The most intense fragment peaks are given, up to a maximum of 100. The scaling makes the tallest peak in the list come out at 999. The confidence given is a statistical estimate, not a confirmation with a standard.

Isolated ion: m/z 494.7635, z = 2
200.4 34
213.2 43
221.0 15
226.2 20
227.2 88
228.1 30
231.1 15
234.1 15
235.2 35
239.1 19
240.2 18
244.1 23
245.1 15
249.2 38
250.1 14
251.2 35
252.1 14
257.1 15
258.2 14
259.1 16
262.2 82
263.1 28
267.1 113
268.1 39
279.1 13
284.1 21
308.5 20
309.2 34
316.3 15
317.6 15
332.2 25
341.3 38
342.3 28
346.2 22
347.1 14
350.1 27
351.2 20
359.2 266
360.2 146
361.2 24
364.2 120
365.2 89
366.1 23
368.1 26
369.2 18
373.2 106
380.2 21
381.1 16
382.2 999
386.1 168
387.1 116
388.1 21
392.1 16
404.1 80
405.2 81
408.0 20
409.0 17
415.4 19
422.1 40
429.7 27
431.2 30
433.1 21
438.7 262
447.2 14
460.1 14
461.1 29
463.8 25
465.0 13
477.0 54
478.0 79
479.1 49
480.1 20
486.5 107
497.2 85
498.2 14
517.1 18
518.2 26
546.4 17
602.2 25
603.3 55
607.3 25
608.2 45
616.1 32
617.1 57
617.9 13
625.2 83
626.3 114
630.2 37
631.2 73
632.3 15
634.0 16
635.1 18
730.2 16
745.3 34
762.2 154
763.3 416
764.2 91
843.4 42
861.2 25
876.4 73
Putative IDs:
1. IIHEHPDK: almost certain
Chemical formula: C44H69N13O13
Calculated monoisotopic mass: 987.5138 Da
Error: -1.3 ppm
Bond coverage: 5 of 7
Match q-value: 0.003
Protein: Quinolinate synthase (nadA, Q9KWZ1)
Precursor neutral mass: 987.512 Da
Fragment assignments:
mz,ion
227.2,b2
244.1,y2-H2O
262.2,y2
341.3,y3-H2O
346.2,b3-H2O
359.2,y3
364.2,b3
382.2,y6++
438.7,y7++
607.3,y5-H2O
625.2,y5
630.2,b5
745.3,y6-NH3
762.2,y6

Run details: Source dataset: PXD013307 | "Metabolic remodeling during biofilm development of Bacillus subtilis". The sample analysed here came from Bacillus subtilis subsp. subtilis NCIB 3610 = ATCC 6051 = DSM 10. The sample: strain: NCIB 3610; material: pellicle biofilm cells; time: 28 h. Digestion: trypsin. Spectra were acquired by HCD fragmentation. Fragments were measured at unit resolution, so match them within 0.5 m/z.